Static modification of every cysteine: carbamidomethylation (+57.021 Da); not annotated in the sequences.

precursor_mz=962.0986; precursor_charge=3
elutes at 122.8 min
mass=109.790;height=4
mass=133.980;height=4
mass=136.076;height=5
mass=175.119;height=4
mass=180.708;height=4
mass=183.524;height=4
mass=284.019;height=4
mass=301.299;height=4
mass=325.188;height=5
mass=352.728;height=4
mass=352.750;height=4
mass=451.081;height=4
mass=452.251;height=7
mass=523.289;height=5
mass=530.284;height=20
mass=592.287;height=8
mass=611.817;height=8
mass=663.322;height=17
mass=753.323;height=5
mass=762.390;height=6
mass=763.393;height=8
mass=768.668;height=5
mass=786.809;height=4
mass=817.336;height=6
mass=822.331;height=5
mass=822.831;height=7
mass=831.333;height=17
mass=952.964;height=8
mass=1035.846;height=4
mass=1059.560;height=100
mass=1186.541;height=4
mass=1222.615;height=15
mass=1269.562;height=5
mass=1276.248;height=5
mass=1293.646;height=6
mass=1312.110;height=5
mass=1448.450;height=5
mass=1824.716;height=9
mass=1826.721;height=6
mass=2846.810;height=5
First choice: TMNNSAENHTANSSMAYPSLVAMASQR via the M+1 peak
Match confidence: 90%
Other contenders: none close
Modified residues: none
Chemical formula: C116H187N37O43S3
Intensity explained: 68%
Bonds covered: 7 of 26
From protein: Immunoglobulin-binding protein 1 (IGBP1, P78318)
Precursor neutral mass: 2883.274 Da (M+1 peak)
Fragment ions: {"1059.560": "y_10", "530.284": "y_10²⁺", "831.333": "b_16²⁺", "663.322": "y_6", "1222.615": "y_11", "1824.716": "b_17", "592.287": "y_5", "763.393": "y_7 iso1", "611.817": "y_11²⁺", "822.831": "b_16-NH3²⁺", "762.390": "y_7", "1293.646": "y_12", "822.331": "b_16-H2O²⁺", "136.076": "imm. Y", "786.809": "b_15-H2O²⁺", "175.119": "y_1"}

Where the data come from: Organism: Homo sapiens. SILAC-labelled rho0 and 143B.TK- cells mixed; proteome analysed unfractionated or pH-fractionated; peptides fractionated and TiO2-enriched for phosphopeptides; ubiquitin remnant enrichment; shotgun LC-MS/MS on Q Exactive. Proteins were subjected to digestion with trypsin. Method used for fragmentation: HCD.